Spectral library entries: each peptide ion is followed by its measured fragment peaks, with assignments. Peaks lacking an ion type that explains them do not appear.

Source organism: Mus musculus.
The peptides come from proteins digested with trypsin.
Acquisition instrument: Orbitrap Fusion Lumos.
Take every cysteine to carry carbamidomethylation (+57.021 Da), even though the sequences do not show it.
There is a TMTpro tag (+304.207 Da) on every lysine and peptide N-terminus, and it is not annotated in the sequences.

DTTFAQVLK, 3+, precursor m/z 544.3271
968.50=0.290 (b6),940.50=0.057 (a6),840.44=0.462 (b5),812.45=0.051 (a5),774.50=0.069 (y4-17),769.40=0.784 (b4),751.39=0.274 (b4-18),741.41=0.176 (a4)
663.47=0.231 (y3),622.34=0.830 (b3),604.32=0.582 (b3-18),594.34=0.060 (a3),564.40=0.944 (y2),521.29=0.157 (b2),503.28=0.045 (b2-18),451.32=1.000 (y1)
420.24=0.148 (b1),305.21=0.131 (intact tag),200.10=0.122 (internal-AQ),120.08=0.689 (imm. F)
Est. probability: 99%

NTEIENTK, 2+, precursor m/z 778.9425
1106.56=0.100 (b7),1005.51=0.401 (b6),908.53=0.187 (y5),891.47=0.357 (b5),795.45=0.248 (y4),762.43=0.420 (b4),734.44=0.183 (a4),666.41=0.288 (y3)
649.35=1.000 (b3),631.34=0.120 (b3-18),621.35=0.298 (a3),552.37=0.296 (y2),520.30=0.264 (b2),492.31=0.099 (a2),451.32=0.574 (y1),419.26=0.497 (b1)
391.26=0.113 (a1),305.21=0.622 (intact tag)
Est. probability: 99%